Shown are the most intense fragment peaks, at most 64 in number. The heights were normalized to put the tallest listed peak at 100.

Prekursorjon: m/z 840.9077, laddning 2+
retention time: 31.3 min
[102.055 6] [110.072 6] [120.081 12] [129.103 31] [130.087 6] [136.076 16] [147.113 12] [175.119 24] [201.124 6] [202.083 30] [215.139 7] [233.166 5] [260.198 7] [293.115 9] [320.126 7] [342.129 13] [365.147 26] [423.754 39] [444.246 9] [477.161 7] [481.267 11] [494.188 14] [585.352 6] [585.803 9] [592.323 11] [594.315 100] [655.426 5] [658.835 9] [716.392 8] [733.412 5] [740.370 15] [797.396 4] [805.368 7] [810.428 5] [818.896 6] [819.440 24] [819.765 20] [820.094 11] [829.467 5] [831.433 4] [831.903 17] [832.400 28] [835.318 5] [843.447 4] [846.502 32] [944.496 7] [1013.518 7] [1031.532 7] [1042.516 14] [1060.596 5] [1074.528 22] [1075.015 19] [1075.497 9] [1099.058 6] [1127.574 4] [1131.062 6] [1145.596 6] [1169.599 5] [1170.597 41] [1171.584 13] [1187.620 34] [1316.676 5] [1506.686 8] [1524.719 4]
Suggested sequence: SNYEPEDIMAVTRR (0.99)
Modifications: none
Molecular formula: C70H113N21O25S
Precursor mass error: +4.2 ppm
Bond coverage: 8 of 13
Protein: Small ribosomal subunit protein uS2 (rps2, Q6LZG2)
Protein positions: 61-74
Protein's organism: Methanococcus maripaludis
Stretches of unproven order: P5-E6, M9-R13
Assigned peaks: 102.055: immonium E, 136.076: immonium Y, 175.119: y1, 201.124: int. VT, 202.083: b2, 293.115: int. YE, 342.129: int. PED, 365.147: b3, 423.754: y7++, 477.161: b4-NH3, 481.267: y8++, 494.188: b4, 585.352: y5-NH3, 585.803: y10-NH3++, 594.315: y10++, 658.835: y11++, 716.392: y6-NH3, 733.412: y6, 740.370: y12++, 797.396: y13++, 829.467: y7-NH3, 831.903: prec-H2O++, 832.400: prec-NH3++, 835.318: b7, 846.502: y7, 944.496: y8-NH3, 1169.599: y10-H2O, 1170.597: y10-NH3, 1187.620: y10, 1316.676: y11, 1506.686: b13

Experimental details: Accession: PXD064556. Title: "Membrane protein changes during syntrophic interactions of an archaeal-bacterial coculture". The study covers Nitratidesulfovibrio vulgaris str. Hildenborough and Methanococcus maripaludis S2. The protease used was trypsin. The mass spectrometer used was Orbitrap Exploris 480, with HCD as the fragmentation method.